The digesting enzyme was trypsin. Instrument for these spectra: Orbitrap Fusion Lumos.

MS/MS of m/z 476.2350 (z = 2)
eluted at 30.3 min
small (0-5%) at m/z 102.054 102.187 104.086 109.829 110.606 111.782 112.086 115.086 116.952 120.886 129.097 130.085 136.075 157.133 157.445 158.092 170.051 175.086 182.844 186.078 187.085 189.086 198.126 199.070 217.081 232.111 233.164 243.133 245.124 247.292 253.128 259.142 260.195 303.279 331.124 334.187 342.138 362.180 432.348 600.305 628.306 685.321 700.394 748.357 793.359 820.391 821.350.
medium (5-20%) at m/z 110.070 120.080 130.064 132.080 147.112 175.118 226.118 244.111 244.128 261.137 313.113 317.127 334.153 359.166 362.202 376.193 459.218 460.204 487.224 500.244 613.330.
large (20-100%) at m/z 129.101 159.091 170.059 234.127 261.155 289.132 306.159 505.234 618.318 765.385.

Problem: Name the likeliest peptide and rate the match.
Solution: WFIENSR (0.99)

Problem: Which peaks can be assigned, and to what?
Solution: y1 175.12; y3 376.19; y4 505.23; y5 618.32; y6 765.39; b2 334.15; y1-NH3 158.09; y2-NH3 245.12; y3-NH3 359.17; y4-H2O 487.22; y5-H2O 600.31; y6-NH3 748.36; a2 306.16; internal-IE 243.13; internal-ENS-H2O 313.11; internal-ENS 331.12; imm. E 102.05; imm. R-NH3 112.09; imm. F 120.08; imm. W 159.09

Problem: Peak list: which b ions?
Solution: b2.

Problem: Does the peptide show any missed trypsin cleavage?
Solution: No missed cleavages.